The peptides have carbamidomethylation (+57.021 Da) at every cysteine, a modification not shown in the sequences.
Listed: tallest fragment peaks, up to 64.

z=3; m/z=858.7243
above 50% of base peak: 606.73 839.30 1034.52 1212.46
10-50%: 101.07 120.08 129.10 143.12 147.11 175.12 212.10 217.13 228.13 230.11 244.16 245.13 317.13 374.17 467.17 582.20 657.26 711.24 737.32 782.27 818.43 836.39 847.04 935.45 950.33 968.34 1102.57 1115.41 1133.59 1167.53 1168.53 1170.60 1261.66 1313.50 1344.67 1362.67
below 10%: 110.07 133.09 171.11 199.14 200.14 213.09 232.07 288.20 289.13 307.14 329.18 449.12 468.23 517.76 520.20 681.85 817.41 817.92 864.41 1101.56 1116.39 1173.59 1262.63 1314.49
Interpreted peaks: y_1 +K = 147.11 | y_2 +C = 307.14 | y_3 +C = 467.17 | y_4 +D = 582.20 | y_5 +E = 711.24 | y_6 +A = 782.27 | y_7 +G = 839.30 | y_8 +E = 968.34 | y_9 +F = 1115.41 | y_10 +P = 1212.46 | y_10++ = 606.73 | y_11 +T = 1313.50 | y_11++ = 657.26 | b_2 +GI = 171.11 | b_7 = 737.32 | b_8 +V = 836.39 | b_9 +V = 935.45 | b_9++ = 468.23 | b_10 +V = 1034.52 | b_10++ = 517.76 | b_11 +V = 1133.59 | b_12 +Q = 1261.66 | b_13++ +T = 681.85 | y_1-H2O = 129.10 | y_2-H2O = 289.13 | y_8-H2O = 950.33 | b_13-H2O = 1344.67 | a_2 = 143.12 | int(VV) = 199.14 | int(VQ-CO) = 200.14 | int(QT-H2O) = 212.10 | int(PF-CO) = 217.13 | int(VQ) = 228.13 | int(QT) = 230.11 | int(PF) = 245.13 | int(VQT) = 329.18 | int(PFE) = 374.17 | immonium Q = 101.07 | immonium H = 110.07 | immonium F = 120.08
Potential peptides:
* GIDEQGHVVVVQTPFEGAEDCCK [0.99]
Chemical formula: C108H168N30O39S2
Precursor error: -0.6 ppm
Matched intensity: 73%
Cleavages seen: 17 of 22
Source protein: Helicase ATP-binding domain-containing protein (AXG93_4316s1000, A0A176VRR5)
Location: 853-875
Order not fixed by the main ion series: G1-I2, D3-H7

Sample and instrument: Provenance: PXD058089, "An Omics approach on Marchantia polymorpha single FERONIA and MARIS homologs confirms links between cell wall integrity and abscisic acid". Source organism: Marchantia polymorpha. Experimental condition: run type: fraction series; material: thallus with rhizoids; pooled conditions: Tak-1, Tak-2, Mpfer-1, Mpmri-1; extract: strong cation exchange fractionation; fraction: SCX fraction 6. Digestion protease: trypsin. Measured on Q Exactive Plus (HCD).